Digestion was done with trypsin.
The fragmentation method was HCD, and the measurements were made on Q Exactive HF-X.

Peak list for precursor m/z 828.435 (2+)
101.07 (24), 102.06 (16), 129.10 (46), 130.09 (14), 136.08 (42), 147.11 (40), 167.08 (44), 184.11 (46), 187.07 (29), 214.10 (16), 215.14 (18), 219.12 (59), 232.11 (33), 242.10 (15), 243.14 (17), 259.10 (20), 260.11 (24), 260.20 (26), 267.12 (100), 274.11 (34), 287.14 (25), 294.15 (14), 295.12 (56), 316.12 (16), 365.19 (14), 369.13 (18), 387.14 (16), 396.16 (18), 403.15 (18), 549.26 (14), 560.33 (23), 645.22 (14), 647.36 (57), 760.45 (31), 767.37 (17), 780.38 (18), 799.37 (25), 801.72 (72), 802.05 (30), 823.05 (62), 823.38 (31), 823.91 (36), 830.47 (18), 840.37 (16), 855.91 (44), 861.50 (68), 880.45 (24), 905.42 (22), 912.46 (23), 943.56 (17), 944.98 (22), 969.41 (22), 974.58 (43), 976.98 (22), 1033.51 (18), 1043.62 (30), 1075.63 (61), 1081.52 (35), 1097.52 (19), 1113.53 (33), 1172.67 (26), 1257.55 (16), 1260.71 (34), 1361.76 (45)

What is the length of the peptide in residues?
15 amino acid residues.

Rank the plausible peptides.
YMTGQTLTISGGWLK, probability 99%

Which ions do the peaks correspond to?
a2 at 267.12; y8 at 861.50; y10 at 1075.63; y6 at 647.36; b2 at 295.12; y1-H2O at 129.10; y13 at 1361.76; y9 at 974.58; imm. Y at 136.08; y1 at 147.11; y12 at 1260.71; y7 at 760.45; y2 at 260.20; int. TGQ at 287.14; imm. Q at 101.07; y5 at 560.33; b3 at 396.16; y1-NH3 at 130.09

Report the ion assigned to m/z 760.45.
The signal at m/z 760.45 corresponds to y7, namely the last 7 residues (ISGGWLK), charge 1+.